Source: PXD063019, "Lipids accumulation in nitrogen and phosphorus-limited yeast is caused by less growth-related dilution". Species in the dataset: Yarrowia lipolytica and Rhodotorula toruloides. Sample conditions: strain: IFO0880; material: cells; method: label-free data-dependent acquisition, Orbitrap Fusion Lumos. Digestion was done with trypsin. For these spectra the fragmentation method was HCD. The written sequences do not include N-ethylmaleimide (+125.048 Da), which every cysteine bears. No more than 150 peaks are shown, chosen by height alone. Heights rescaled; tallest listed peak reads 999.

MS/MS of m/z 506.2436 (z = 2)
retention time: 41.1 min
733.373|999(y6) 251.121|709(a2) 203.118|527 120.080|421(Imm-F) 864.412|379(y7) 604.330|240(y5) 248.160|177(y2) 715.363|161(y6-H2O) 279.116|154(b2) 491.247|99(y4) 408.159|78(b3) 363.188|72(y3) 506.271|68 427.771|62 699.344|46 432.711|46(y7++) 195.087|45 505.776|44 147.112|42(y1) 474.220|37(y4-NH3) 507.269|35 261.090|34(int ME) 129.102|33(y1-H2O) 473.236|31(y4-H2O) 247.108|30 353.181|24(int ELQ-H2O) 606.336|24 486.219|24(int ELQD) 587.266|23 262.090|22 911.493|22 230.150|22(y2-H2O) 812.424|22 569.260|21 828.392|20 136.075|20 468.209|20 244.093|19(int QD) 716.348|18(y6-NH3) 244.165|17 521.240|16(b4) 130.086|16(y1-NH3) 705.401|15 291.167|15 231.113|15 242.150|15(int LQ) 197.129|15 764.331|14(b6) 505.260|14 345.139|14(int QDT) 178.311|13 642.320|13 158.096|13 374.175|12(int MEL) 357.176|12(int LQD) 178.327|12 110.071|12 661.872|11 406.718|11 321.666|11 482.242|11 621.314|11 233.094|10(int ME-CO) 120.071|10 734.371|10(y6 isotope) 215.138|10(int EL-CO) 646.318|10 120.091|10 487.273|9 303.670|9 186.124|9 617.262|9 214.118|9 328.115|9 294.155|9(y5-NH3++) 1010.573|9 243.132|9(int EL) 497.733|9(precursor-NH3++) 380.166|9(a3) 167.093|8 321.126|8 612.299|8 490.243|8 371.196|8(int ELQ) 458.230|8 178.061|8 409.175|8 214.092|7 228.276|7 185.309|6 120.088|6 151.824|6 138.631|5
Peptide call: FMELQDTK (firm)
Mods: none
Elemental formula: C44H70N10O15S
Mass error: -1.6 ppm
Backbone bonds with an ion: 7 of 7
Observed mass: 1010.473 Da
Order taken from the database: none
Another precursor seems to contribute: GHVNVVVIGHVDSGK, charge 3, m/z 506.28; its peaks: b2 195.087 | y3 291.167 | y5 505.260 | b5 507.269 | b6 606.336 | y6 642.320 | y7 699.344 | b7 705.401 | y8 812.424 | y9 911.493